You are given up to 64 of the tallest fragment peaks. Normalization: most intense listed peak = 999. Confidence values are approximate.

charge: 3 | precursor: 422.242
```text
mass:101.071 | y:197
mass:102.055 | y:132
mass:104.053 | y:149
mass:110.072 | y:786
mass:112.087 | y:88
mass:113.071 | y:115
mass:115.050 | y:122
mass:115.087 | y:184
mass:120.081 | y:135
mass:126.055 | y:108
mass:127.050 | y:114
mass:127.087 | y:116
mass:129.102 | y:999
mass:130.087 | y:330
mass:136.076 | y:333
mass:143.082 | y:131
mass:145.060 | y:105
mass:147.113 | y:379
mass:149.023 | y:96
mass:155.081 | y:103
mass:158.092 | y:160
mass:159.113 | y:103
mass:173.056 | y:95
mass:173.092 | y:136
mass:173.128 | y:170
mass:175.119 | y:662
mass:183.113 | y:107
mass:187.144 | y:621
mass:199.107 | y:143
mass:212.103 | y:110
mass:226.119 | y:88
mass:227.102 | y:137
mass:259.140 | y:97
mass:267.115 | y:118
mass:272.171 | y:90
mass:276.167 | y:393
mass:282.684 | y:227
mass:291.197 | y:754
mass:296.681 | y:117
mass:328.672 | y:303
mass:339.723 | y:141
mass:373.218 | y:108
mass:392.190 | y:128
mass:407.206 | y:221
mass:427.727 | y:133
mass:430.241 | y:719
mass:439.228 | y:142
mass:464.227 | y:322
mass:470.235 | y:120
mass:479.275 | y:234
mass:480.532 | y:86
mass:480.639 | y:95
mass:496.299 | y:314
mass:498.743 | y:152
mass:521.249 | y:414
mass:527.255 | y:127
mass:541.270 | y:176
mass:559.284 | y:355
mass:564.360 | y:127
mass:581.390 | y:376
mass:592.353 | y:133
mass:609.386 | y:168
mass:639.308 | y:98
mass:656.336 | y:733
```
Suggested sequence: KRPNLPEGPTR, 99%
Modified residues: none; Formula: C54H93N19O16; Matched intensity: 36%; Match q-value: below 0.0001; From protein: Zinc finger protein swm (swm, Q9VIV2); Protein positions: 909-919; Measured neutral mass: 1263.704 Da; Residues whose order the peaks leave open: K1-N4
Ion assignments: immonium E at 102.055 | immonium R-17 at 112.087 | y1-17 at 158.092 | y1 at 175.119 | y2-17 at 259.140 | y2 at 276.167 | b5-17^2 at 296.681 | y6^2 at 328.672 | y3 at 373.218 | y4 at 430.241 | b4-17 at 479.275 | b4 at 496.299 | y5-18 at 541.270 | y5 at 559.284 | a5 at 581.390 | b5-17 at 592.353 | b5 at 609.386 | y6-17 at 639.308 | y6 at 656.336

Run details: The sample material stems from Drosophila melanogaster. The digest was prepared with trypsin. The instrument was Q Exactive, and the fragmentation method was HCD.